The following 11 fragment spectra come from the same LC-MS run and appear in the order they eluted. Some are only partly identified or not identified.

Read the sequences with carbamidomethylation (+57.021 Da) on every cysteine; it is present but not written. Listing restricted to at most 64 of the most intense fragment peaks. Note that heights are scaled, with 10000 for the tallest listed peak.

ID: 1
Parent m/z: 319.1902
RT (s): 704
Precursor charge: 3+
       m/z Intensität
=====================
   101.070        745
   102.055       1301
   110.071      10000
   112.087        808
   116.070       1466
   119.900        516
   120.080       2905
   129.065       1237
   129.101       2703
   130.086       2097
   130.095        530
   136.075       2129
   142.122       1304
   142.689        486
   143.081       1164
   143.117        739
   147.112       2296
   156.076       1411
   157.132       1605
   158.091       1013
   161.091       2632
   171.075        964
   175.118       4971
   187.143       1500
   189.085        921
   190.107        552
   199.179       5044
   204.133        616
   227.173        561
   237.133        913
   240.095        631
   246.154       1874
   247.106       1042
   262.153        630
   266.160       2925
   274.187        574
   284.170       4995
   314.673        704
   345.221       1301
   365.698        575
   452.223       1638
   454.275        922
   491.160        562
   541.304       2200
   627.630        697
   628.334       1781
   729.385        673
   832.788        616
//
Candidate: LLTSSAVHK
How sure: 99%
PTMs: none
Backbone bonds with an ion: 6 of 8
Neutral mass: 954.549 Da
Fragment ions: 110.071: immonium H, 129.101: y(1)-18, 130.086: y(1)-17, 147.112: y(1), 161.091: int TS-28, 171.075: int TS-18, 189.085: int TS, 199.179: a(2), 227.173: b(2), 237.133: int VH, 262.153: y(5)-18^2, 266.160: y(2)-18, 284.170: y(2), 314.673: y(6)^2, 454.275: y(4), 541.304: y(5), 628.334: y(6), 729.385: y(7)

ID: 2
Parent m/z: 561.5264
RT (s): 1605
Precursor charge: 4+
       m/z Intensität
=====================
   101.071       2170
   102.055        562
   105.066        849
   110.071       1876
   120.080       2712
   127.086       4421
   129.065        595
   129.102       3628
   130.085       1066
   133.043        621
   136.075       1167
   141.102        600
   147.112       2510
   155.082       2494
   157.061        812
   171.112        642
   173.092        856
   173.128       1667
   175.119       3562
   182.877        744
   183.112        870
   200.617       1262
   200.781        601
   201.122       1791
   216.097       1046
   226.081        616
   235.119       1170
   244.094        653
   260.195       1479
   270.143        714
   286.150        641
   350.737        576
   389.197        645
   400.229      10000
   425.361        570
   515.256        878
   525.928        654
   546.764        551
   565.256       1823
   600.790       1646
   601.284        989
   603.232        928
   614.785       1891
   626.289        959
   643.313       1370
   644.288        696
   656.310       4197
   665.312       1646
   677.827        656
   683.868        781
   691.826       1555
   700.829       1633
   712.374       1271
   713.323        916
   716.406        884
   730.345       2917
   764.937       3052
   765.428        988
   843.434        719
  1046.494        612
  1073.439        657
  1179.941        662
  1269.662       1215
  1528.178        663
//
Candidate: LSSFYHHEAGVTALSQDPQR
How sure: 99%
PTMs: none
Backbone bonds with an ion: 10 of 19
Neutral mass: 2242.076 Da
Fragment ions: 101.071: immonium Q, 102.055: immonium E, 110.071: immonium H, 120.080: immonium F, 129.065: int AG, 136.075: immonium Y, 155.082: int TA-18, 173.092: int TA, 173.128: a(2), 175.119: y(1), 183.112: b(2)-18, 200.617: y(3)^2, 201.122: b(2), 216.097: int SQ, 244.094: int QD, 270.143: b(3)-18, 286.150: y(2)-17, 400.229: y(3), 515.256: y(4), 565.256: b(10)^2, 614.785: b(11)^2, 626.289: y(5)-17, 643.313: y(5), 656.310: b(12)-18^2, 665.312: b(12)^2, 677.827: y(13)-17^2, 691.826: b(13)-18^2, 700.829: b(13)^2, 713.323: y(6)-17, 730.345: y(6), 843.434: y(7)

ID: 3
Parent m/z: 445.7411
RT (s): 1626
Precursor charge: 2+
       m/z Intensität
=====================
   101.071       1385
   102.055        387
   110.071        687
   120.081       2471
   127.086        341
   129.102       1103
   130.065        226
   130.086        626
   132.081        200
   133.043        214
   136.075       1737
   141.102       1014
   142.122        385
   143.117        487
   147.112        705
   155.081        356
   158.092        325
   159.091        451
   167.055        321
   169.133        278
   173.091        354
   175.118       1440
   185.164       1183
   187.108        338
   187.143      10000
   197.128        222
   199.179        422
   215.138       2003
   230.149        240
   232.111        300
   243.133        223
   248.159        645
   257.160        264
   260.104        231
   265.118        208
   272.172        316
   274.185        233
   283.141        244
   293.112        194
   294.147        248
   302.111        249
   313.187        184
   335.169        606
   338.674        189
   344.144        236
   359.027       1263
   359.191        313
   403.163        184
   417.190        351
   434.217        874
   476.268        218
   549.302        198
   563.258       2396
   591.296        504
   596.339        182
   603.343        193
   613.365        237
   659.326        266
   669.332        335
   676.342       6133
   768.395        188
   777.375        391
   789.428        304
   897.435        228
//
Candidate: TLLECVR
How sure: 99%
PTMs: only the fixed ones
Backbone bonds with an ion: 6 of 6
Neutral mass: 889.468 Da
Fragment ions: 102.055: immonium E, 133.043: immonium C(cam), 158.092: y(1)-17, 175.118: y(1), 187.143: a(2), 197.128: b(2)-18, 215.138: b(2), 232.111: int CV-28, 243.133: int LE, 257.160: y(2)-17, 260.104: int CV, 274.185: y(2), 338.674: y(5)^2, 403.163: int LEC, 417.190: y(3)-17, 434.217: y(3), 563.258: y(4), 676.342: y(5), 789.428: y(6)

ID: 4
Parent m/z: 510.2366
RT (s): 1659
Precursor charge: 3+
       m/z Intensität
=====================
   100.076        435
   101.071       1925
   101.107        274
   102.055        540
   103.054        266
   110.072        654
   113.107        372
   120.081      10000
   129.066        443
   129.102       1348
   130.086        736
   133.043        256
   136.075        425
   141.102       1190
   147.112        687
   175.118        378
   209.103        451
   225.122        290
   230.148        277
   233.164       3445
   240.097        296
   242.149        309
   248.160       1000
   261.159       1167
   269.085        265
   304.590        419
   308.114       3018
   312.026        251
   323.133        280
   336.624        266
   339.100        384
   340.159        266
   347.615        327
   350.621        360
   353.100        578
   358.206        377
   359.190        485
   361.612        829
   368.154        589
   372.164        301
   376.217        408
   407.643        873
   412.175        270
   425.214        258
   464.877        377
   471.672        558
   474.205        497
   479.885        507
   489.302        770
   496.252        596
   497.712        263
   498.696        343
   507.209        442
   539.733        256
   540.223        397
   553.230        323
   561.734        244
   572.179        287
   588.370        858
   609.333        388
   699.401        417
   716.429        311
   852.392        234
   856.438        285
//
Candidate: HAYLQCM(ox)LASYR
How sure: 90%
PTMs: oxidation on M7
Backbone bonds with an ion: 6 of 11
Neutral mass: 1527.688 Da
Fragment ions: 101.071: immonium Q, 110.072: immonium H, 133.043: immonium C(cam), 136.075: immonium Y, 175.118: y(1), 209.103: b(2), 372.164: b(3), 425.214: y(3), 496.252: y(4), 609.333: y(5)

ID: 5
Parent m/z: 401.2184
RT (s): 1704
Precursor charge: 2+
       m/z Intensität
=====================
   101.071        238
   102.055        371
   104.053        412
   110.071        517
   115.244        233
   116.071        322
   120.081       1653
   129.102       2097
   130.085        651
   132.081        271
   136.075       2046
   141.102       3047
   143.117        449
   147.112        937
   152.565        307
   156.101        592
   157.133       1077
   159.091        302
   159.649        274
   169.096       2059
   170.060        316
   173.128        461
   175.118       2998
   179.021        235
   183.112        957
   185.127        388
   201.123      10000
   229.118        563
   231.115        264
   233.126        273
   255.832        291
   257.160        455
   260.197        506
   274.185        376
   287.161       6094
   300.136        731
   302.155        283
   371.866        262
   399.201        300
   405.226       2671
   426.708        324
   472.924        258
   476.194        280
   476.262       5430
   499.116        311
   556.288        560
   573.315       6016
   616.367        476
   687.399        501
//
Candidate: DLPAMVR
How sure: 98%
PTMs: none
Backbone bonds with an ion: 5 of 6
Neutral mass: 800.422 Da
Fragment ions: 104.053: immonium M, 141.102: int PA-28, 169.096: int PA, 175.118: y(1), 201.123: a(2), 229.118: b(2), 231.115: int MV, 257.160: y(2)-17, 274.185: y(2), 287.161: y(5)^2, 300.136: int PAM, 399.201: int PAMV, 405.226: y(3), 476.262: y(4), 556.288: y(5)-17, 573.315: y(5)

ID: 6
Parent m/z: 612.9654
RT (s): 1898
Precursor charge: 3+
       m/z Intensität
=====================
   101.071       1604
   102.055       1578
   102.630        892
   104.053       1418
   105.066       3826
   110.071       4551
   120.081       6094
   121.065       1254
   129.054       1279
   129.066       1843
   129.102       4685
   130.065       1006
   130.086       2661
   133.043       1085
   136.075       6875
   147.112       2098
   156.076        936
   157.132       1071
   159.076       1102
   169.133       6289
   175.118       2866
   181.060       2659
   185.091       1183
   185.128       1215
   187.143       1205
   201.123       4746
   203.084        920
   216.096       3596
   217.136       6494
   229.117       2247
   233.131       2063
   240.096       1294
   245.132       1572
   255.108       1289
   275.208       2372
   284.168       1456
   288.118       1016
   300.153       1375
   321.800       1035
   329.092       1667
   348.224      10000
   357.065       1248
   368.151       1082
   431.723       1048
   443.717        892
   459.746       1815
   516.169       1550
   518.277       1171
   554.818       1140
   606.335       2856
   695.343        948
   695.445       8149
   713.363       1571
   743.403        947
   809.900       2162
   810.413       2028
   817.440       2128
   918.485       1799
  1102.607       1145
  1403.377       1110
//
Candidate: QQEM(ox)MAALTDAIQDKK
How sure: 70%
Not ruled out: QQEMM(ox)AALTDAIQDKK (prob. 15%)
Neutral mass: 1835.874 Da
Fragment ions (best match): 101.071: a(1), 102.055: immonium E, 104.053: immonium M, 129.102: y(1)-18, 130.086: y(1)-17, 147.112: y(1), 240.096: b(2)-17, 275.208: y(2), 368.151: b(3)-18, 459.746: y(8)^2, 516.169: b(4)-17, 817.440: y(7), 918.485: y(8), 1102.607: y(10)

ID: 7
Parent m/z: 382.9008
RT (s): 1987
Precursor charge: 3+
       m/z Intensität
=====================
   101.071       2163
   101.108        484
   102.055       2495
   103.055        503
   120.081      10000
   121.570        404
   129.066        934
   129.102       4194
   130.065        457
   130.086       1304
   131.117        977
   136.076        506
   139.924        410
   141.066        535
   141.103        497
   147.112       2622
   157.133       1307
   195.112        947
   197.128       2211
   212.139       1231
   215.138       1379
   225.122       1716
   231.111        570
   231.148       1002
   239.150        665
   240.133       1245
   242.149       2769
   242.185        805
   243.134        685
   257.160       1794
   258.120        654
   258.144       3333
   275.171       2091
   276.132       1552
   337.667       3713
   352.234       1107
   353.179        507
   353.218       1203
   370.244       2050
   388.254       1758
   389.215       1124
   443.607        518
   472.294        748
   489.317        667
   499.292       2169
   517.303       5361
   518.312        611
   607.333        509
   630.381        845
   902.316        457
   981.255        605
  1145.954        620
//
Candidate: KLQFLELQK
How sure: 99%
PTMs: none
Backbone bonds with an ion: 6 of 8
Neutral mass: 1145.681 Da
Fragment ions: 101.071: immonium Q, 101.108: a(1), 102.055: immonium E, 120.081: immonium F, 129.102: y(1)-18, 130.086: y(1)-17, 147.112: y(1), 215.138: int LE-28, 225.122: int LE-18, 242.149: int LQ, 242.185: b(2), 243.134: int LE, 257.160: y(2)-18, 258.144: y(2)-17, 275.171: y(2), 276.132: int QF, 352.234: b(3)-18, 353.218: b(3)-17, 370.244: b(3), 388.254: y(3), 389.215: int LQF, 630.381: y(5)

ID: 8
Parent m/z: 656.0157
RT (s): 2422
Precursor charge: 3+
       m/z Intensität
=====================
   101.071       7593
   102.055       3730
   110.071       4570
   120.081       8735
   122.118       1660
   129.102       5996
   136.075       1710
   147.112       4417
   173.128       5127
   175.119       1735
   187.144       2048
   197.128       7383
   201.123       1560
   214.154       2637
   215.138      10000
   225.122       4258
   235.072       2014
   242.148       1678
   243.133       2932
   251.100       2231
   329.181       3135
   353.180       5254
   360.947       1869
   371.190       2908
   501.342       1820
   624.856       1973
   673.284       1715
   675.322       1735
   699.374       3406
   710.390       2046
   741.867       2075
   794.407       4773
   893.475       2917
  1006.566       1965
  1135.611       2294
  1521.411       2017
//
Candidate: ELQLSM(ox)LEIVHPGQVEK
How sure: 99%
PTMs: oxidation on M6
Backbone bonds with an ion: 9 of 16
Neutral mass: 1965.025 Da
Fragment ions: 101.071: immonium Q, 102.055: a(1), 110.071: immonium H, 129.102: y(1)-18, 147.112: y(1), 173.128: int LS-28, 201.123: int LS, 214.154: int LQ-28, 215.138: a(2), 225.122: b(2)-18, 242.148: int LQ, 243.133: b(2), 329.181: y(6)^2, 353.180: b(3)-18, 371.190: b(3), 624.856: y(11)^2, 794.407: y(7), 893.475: y(8), 1006.566: y(9), 1135.611: y(10)

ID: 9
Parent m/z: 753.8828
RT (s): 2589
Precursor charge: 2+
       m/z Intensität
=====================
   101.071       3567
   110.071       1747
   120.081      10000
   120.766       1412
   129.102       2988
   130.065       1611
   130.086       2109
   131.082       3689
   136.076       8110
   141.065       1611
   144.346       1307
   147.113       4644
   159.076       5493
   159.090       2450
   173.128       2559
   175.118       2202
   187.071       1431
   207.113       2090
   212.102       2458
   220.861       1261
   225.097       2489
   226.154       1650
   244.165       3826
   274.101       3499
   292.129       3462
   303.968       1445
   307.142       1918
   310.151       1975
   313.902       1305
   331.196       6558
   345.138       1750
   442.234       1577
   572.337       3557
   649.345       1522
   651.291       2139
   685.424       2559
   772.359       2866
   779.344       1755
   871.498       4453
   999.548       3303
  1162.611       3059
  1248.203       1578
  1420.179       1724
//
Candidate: ASADYQWLLQSPK
How sure: 99%
PTMs: none
Backbone bonds with an ion: 9 of 12
Neutral mass: 1505.751 Da
Fragment ions: 101.071: immonium Q, 129.102: y(1)-18, 130.086: y(1)-17, 131.082: a(2), 136.076: immonium Y, 141.065: b(2)-18, 147.113: y(1), 159.076: b(2), 159.090: immonium W, 187.071: int AD, 212.102: b(3)-18, 226.154: y(2)-18, 244.165: y(2), 274.101: int SAD, 292.129: int YQ, 331.196: y(3), 345.138: b(4), 442.234: y(4)-17, 572.337: y(5), 685.424: y(6), 871.498: y(7), 999.548: y(8), 1162.611: y(9)

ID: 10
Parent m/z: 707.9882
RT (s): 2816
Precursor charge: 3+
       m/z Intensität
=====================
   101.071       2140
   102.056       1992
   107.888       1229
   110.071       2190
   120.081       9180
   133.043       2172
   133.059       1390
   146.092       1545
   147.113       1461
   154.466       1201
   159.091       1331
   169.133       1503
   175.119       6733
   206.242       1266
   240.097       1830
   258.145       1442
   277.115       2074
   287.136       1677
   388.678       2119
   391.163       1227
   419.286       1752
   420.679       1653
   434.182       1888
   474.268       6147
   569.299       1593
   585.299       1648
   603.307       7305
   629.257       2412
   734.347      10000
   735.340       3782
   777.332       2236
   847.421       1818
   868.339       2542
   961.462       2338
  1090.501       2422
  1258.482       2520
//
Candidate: QQAM(ox)HLCFENLMEGIER
How sure: 90%
PTMs: oxidation on M4
Backbone bonds with an ion: 7 of 16
Neutral mass: 2120.943 Da
Fragment ions: 101.071: a(1), 102.056: immonium E, 110.071: immonium H, 120.081: immonium F, 133.043: immonium C(cam), 175.119: y(1), 240.097: b(2)-17, 277.115: int FE, 287.136: y(2)-17, 434.182: b(7)-18^2, 474.268: y(4), 585.299: y(5)-18, 603.307: y(5), 629.257: b(10)-18^2, 734.347: y(6), 847.421: y(7), 868.339: b(7)-17, 961.462: y(8), 1090.501: y(9), 1258.482: b(10)-17

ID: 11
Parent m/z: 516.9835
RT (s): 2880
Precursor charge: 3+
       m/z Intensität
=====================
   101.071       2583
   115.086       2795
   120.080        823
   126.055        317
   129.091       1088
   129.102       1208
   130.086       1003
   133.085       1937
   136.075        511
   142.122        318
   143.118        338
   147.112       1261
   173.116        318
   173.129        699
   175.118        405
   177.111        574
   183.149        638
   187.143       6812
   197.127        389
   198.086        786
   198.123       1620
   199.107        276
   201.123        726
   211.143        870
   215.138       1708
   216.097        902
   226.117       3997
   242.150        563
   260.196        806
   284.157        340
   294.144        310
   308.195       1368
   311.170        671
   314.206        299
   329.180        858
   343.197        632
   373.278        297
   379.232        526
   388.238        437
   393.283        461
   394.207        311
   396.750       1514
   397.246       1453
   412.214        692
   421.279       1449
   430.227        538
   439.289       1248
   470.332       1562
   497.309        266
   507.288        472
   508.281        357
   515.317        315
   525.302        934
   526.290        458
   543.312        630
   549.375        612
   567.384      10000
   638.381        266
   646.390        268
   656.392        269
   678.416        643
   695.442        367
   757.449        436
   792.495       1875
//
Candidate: TLQSLLTPQPPLLK
How sure: 99%
PTMs: none
Backbone bonds with an ion: 12 of 13
Neutral mass: 1547.929 Da
Fragment ions: 101.071: immonium Q, 129.102: y(1)-18, 130.086: y(1)-17, 147.112: y(1), 173.129: int SL-28, 183.149: int PL-28, 187.143: y(3)^2, 197.127: b(2)-18, 198.086: int QS-18, 198.123: int PQ-28, 199.107: int TP, 201.123: int SL, 211.143: int PL, 215.138: b(2), 216.097: int QS, 226.117: int PQ, 242.150: int LQ, 260.196: y(2), 308.195: int PPL, 311.170: int LQS-18, 314.206: int SLL, 329.180: int LQS, 343.197: b(3), 373.278: y(3), 388.238: y(7)-17^2, 396.750: y(7)^2, 412.214: b(4)-18, 421.279: int PPLL, 430.227: b(4), 470.332: y(4), 515.317: a(5), 525.302: b(5)-18, 526.290: b(5)-17, 543.312: b(5), 567.384: y(5), 638.381: b(6)-18, 646.390: int PQPPLL, 656.392: b(6), 678.416: y(6)-17, 695.442: y(6), 757.449: b(7), 792.495: y(7)

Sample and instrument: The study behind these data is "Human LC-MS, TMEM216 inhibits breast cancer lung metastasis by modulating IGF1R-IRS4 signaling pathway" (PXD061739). In terms of species, the sample is from Homo sapiens. Recorded for this sample: strain: 293FT; material: cells; genotype: Flag-TMEM216 expression; treatment: Flag pull-down, bait TMEM216; extract: anti-Flag affinity eluate, SDS-PAGE gel band. Digested with trypsin. Tandem mass spectra were obtained on Q Exactive by means of HCD fragmentation.